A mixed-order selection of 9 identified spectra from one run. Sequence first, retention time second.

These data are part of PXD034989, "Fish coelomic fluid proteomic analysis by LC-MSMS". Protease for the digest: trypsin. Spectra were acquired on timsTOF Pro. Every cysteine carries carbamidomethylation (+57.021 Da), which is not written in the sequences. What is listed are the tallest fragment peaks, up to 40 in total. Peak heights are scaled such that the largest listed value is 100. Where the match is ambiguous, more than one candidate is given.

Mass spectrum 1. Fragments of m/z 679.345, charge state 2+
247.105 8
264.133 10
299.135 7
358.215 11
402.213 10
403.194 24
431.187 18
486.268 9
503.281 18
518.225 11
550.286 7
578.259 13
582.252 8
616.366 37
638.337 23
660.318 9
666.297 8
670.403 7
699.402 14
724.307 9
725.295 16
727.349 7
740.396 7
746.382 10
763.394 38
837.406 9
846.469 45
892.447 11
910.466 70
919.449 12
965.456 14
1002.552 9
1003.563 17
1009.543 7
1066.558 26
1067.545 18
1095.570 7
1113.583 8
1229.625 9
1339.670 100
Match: QYGVFM(ox)LQEVK
Assignment confidence: firm, 99%
Other possibilities: none found
What each peak is: y4 503.281, y5 616.366, y6 763.394, y7 910.466, y8 1009.543, y9 1066.558, y10 1229.625, y6-CH4SO 699.402, y6-NH3 746.382, y7-CH4SO 846.469, y7-H2O 892.447, b4-NH3 431.187, b5-NH3 578.259, b6-H2O 724.307, b6-NH3 725.295, b7-H2O 837.406, b8-H2O 965.456, a2 264.133, internal M(ox)LQE 518.225
Recorded at 58.6 min

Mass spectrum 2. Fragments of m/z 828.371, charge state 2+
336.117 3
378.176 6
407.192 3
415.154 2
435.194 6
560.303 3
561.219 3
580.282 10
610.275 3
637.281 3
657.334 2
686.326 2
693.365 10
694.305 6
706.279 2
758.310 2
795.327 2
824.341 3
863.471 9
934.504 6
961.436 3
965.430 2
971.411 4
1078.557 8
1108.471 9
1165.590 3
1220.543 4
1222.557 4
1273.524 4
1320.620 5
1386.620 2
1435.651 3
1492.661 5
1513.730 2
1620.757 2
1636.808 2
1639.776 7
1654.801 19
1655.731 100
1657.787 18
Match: YGDVIHFECVSSDK
Assignment confidence: firm, 99%
Other possibilities: none found
What each peak is: y7 824.341, y8 971.411, y9 1108.471, y11 1320.620, y12 1435.651, y13 1492.661, b3 336.117, b8 961.436, b10 1220.543, parent 1655.731
Recorded at 45.9 min

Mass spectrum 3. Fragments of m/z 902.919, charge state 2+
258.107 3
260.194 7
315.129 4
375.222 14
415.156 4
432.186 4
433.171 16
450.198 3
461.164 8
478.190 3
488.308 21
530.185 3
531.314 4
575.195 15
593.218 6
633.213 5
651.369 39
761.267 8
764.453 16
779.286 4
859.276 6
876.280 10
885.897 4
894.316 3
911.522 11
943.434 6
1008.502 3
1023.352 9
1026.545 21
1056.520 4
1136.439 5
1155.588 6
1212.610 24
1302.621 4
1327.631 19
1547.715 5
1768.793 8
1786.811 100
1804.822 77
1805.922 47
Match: QEGYDGEDFLYLDLK
Assignment confidence: firm, 99%
Other possibilities: none found
What each peak is: y2 260.194, y3 375.222, y4 488.308, y5 651.369, y6 764.453, y7 911.522, y8 1026.545, y9 1155.588, y10 1212.610, y11 1327.631, y13 1547.715, b2 258.107, b3 315.129, b4 478.190, b5 593.218, b7 779.286, b8 894.316, b4-NH3 461.164, b6-NH3 633.213, b7-H2O 761.267, b9-H2O 1023.352, b10-H2O 1136.439, a4 450.198, parent 1804.822
Recorded at 80.2 min

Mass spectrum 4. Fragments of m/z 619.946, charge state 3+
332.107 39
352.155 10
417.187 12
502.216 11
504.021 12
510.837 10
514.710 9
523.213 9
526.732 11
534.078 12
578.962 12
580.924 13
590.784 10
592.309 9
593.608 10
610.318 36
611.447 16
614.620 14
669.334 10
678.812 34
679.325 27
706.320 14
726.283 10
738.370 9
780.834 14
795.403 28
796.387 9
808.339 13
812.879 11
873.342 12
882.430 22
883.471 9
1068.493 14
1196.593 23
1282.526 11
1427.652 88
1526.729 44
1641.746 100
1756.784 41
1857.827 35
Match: TDDVACKGESGGASYVNK
Assignment confidence: firm, 99%
Other possibilities: none found
What each peak is: y5 610.318, y7 738.370, y8 795.403, y9 882.430, y11 1068.493, y12 1196.593, y13^2 678.812, y14 1427.652, y15 1526.729, y16 1641.746, y17 1756.784, b3 332.107, b5 502.216, y5-H2O 592.309, y16-NH3^2 812.879, b10-H2O^2 523.213, parent 1857.827
Recorded at 17.0 min

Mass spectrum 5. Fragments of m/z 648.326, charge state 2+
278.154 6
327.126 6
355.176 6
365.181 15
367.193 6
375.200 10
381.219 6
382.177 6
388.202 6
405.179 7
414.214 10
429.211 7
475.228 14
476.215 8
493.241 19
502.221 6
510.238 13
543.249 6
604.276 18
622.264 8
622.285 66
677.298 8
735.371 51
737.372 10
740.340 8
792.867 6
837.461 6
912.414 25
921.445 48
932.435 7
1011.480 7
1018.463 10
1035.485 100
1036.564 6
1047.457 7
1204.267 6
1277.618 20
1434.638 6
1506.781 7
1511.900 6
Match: FINWIEQSMK
Assignment confidence: firm, 99%
Other possibilities: none found
What each peak is: y2 278.154, y3 365.181, y4 493.241, y5 622.285, y6 735.371, y7 921.445, y8 1035.485, b3 375.200, y4-H2O 475.228, y4-NH3 476.215, y5-H2O 604.276, y8-NH3 1018.463, internal INW 414.214, internal WIE 429.211, internal NWIE 543.249
Recorded at 70.1 min

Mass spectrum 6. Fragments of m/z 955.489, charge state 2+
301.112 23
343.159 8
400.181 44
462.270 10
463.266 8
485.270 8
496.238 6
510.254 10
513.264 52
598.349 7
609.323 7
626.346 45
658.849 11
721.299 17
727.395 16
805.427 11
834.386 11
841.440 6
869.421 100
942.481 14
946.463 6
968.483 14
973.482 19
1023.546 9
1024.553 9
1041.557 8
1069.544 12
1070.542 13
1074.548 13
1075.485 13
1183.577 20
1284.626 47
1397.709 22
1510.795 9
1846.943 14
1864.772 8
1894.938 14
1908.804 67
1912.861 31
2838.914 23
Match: NDAVLITNTVPM(ox)YPAFK
Assignment confidence: firm, 99%
Other possibilities: none found
What each peak is: y4 462.270, y7 869.421, y8 968.483, y9 1069.544, y10 1183.577, y11 1284.626, y12 1397.709, y13 1510.795, y14^2 805.427, b3 301.112, b4 400.181, b5 513.264, b6 626.346, b7 727.395, b8 841.440, b9 942.481, b10 1041.557, b5-NH3 496.238, b6-NH3 609.323, b10-H2O 1023.546, a5 485.270, a6 598.349, b10-H2O iso1 1024.553, y9 iso1 1070.542
Recorded at 73.9 min

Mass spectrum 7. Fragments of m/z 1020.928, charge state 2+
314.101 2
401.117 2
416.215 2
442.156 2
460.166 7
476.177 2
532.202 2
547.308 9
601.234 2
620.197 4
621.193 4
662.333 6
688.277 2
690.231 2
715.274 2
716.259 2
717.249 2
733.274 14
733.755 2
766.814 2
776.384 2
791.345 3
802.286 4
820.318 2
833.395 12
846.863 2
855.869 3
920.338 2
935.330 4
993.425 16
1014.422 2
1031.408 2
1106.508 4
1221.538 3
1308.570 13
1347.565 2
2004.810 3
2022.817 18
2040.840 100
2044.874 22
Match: SNEECLSDLCGNDGTLEK
Assignment confidence: firm, 99%
Other possibilities: none found
What each peak is: y5 547.308, y6 662.333, y7 776.384, y8 833.395, y9 993.425, y10 1106.508, y11 1221.538, y12 1308.570, y14^2 791.345, y15^2 855.869, b4 460.166, b5 620.197, b6 733.274, b7 820.318, b8 935.330, y15-H2O^2 846.863, b3-NH3 314.101, b4-H2O 442.156, b6-H2O 715.274, b6-NH3 716.259, b9-NH3 1031.408, parent 2040.840, internal CLSD 476.177, internal EECL 532.202
Recorded at 46.8 min

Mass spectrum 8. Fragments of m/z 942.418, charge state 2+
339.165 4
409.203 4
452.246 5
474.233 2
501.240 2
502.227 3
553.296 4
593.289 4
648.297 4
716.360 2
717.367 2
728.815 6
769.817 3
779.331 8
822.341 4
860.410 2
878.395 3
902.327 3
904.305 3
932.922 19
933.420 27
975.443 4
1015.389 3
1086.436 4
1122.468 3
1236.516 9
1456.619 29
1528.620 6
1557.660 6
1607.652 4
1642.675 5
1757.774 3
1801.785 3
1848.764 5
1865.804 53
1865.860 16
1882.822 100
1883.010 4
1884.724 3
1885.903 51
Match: QLNYENM(ox)DGSYTTFGK
Assignment confidence: good, 90%
Other possibilities: none found
What each peak is: y4 452.246, y5 553.296, y6 716.360, y8 860.410, y9 975.443, y10 1122.468, y11 1236.516, y13 1528.620, y14 1642.675, y15^2 878.395, b5 648.297, b3-NH3 339.165, b4-H2O 501.240, b4-NH3 502.227
Recorded at 45.3 min

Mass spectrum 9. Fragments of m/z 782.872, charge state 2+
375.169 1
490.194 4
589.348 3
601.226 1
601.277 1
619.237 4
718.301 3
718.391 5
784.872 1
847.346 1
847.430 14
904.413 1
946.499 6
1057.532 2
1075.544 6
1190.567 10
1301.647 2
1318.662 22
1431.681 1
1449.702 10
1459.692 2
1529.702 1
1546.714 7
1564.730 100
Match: DMKDEVEEMVLAR
Assignment confidence: firm, 99%
Other possibilities: none found
What each peak is: y5 589.348, y6 718.391, y7 847.430, y8 946.499, y9 1075.544, y10 1190.567, y11 1318.662, y12 1449.702, b3 375.169, b4 490.194, b5 619.237, b6 718.301, b7 847.346, y9-H2O 1057.532, y11-NH3 1301.647, y12-H2O 1431.681, b5-H2O 601.226, parent 1564.730
Recorded at 73.2 min